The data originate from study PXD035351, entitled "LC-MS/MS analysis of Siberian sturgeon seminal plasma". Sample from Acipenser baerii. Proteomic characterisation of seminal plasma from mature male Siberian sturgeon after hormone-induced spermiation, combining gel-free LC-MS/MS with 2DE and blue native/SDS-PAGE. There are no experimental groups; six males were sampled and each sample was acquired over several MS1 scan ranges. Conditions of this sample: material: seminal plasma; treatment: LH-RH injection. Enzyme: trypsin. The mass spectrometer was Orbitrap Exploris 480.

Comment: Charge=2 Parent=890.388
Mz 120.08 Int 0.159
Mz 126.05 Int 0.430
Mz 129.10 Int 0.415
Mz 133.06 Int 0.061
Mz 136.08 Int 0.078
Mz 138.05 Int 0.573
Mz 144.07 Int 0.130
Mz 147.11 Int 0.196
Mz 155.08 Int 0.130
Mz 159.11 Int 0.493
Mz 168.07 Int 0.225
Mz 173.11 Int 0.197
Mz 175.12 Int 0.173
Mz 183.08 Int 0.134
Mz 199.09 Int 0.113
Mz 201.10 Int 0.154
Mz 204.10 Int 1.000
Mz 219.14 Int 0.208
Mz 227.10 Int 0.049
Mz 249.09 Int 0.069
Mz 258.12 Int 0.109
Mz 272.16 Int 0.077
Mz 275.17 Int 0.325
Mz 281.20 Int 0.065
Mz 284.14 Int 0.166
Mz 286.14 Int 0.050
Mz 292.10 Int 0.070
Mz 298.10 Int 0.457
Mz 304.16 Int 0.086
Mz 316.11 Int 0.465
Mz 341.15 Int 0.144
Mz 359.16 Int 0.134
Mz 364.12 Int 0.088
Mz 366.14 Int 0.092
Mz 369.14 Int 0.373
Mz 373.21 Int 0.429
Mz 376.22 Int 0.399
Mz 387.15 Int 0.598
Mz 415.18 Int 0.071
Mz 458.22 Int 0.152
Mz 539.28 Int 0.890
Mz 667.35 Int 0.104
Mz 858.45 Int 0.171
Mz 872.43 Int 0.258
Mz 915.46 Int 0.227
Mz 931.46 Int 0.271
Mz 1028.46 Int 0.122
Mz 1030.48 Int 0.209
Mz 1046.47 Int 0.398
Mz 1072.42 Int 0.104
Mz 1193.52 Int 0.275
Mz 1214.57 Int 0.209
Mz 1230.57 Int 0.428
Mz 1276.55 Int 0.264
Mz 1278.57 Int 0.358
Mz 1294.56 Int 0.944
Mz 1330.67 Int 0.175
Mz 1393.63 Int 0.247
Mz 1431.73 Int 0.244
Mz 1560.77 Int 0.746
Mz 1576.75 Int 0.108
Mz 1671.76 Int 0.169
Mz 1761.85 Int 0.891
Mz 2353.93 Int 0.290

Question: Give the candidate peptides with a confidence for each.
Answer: EADAVTM(diox)DGGYVYTAGK, 0.90

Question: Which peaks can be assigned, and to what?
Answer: y1 +K at 147.11, y3 +AG at 275.17, y4 +T at 376.22, y5 +Y at 539.28, y9 at 915.46, y10 +D at 1030.48, y11 +M(diox) at 1193.52, y12 +T at 1294.56, y13 +V at 1393.63, b3 +EAD at 316.11, b4 +A at 387.15, y1-H2O at 129.10, y12-H2O at 1276.55, b2-H2O at 183.08, b3-H2O at 298.10, b4-H2O at 369.14, a4 at 359.16, int. AVT at 272.16, int. DAV at 286.14, immonium Y at 136.08